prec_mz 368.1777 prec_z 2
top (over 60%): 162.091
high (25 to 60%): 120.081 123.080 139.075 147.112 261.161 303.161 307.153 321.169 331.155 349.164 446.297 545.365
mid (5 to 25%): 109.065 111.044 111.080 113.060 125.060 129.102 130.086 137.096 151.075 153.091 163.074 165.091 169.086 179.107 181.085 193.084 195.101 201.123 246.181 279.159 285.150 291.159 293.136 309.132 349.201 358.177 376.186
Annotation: no assignments
Ranking: none found

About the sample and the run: The sample was sourced from Nicotiana benthamiana. Sample details: material: leaf nuclear fractions and isolated Cajal bodies; extract: fluorescence-activated sorted nuclei and particles, crosslink reversed; method: label-free, Orbitrap Exploris 480, top20 HCD; pooled peak list. For digestion, trypsin was used. Peaks come from MaxQuant's processed lists, in which most multiply charged fragments are given as 1+.